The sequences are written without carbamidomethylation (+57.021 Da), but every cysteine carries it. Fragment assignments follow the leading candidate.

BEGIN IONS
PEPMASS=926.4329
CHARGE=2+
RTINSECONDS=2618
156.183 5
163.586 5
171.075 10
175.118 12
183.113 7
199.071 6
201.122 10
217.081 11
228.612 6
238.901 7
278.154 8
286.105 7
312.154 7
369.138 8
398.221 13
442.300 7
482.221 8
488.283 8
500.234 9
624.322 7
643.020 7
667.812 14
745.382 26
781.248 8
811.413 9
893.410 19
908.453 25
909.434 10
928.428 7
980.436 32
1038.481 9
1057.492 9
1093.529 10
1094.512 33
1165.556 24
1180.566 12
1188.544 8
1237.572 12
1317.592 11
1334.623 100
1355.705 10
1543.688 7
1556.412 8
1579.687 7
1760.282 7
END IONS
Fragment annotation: y2 (278.154); y8 (893.410); y9 (980.436); y10 (1093.529); y11 (1180.566); y12 (1237.572); y13 (1334.623); y13 2+ (667.812); b2 (201.122); y13-NH3 (1317.592); b2-H2O (183.113); b3-H2O (312.154); b5-H2O (500.234); internal SE-H2O (199.071); internal SE (217.081)
Suggested sequence: LSESTPGSLSGTEQAEMK
Reliability: high, 90%
Modifications: none
Calculated monoisotopic mass: 1850.8568 Da
Precursor mass error: -3.0 ppm
Cleavages seen: 8 of 17
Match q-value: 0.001
Protein: Ankyrin-1 (ANK1, P16157)
Protein positions: 1389-1406
Organism: Homo sapiens
Measured neutral mass: 1850.851 Da
Cleavage: one end was not made by the enzyme

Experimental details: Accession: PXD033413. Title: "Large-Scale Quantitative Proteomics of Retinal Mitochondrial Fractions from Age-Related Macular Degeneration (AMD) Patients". Species: Homo sapiens. Sample conditions: material: retinal pigment epithelium, organelle-enriched fraction; clinical group: early AMD (Minnesota Grading System stage 2). The peptides result from digestion with trypsin. MS used: Orbitrap Fusion Lumos.